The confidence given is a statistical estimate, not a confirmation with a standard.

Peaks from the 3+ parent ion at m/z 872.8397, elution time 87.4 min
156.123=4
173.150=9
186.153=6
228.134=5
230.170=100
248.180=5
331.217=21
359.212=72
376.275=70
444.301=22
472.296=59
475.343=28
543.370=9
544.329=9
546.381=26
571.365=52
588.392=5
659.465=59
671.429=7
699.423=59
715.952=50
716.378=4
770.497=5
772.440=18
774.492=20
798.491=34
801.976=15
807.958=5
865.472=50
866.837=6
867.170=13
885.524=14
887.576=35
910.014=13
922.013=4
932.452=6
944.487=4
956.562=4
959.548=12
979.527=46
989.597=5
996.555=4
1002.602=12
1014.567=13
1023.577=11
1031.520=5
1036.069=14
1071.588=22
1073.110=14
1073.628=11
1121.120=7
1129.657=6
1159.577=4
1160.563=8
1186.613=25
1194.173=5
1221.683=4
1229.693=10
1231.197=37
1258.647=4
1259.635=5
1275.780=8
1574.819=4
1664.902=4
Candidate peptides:
#1 (+229.16)-EIVQVSEGDK(+229.16)ADIDLAVK(+229.16) | secure, 99%
Mods: a TMT 6/10/11-plex tag on the N-terminus, a TMT 6/10/11-plex tag on K10 and a TMT 6/10/11-plex tag on K18
Bond coverage: 17 of 17
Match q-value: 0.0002
Neutral mass: 2615.497 Da
Order taken from the database: none
Identified fragments: internal-VQ (228.134), cleaved tag (230.170), a1 (331.217), b1 (359.212), y1 (376.275), a2 (444.301), b2 (472.296), y2 (475.343), a3 (543.370), internal-DK(+229.16)A (544.329), y3 (546.381), b3 (571.365), y4 (659.465), a4 (671.429), b4 (699.423), y9++ (715.952), a5 (770.497), b10++ (772.440), y5 (774.492), b5 (798.491), y11++ (801.976), b11++ (807.958), b12++ (865.472), prec-H2O+++ (866.837), prec-NH3+++ (867.170), b6 (885.524), y6 (887.576), y13++ (910.014), b13++ (922.013), y14++ (959.548), b14++ (979.527), b7-H2O (996.555), y7 (1002.602), b7 (1014.567), y15++ (1023.577), b15++ (1036.069), b8 (1071.588), y16++ (1073.110), b17++ (1121.120), y17++ (1129.657), b9 (1186.613)

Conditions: organism=Drosophila melanogaster. Recorded for this sample: run type: fraction series; strain: w1118; material: thorax (skeletal muscle), male; mixed conditions: age 1 week and 8 weeks; fraction: 10. The protein sample was treated with trypsin for digestion. Instrument: Orbitrap Fusion (fragmentation by HCD).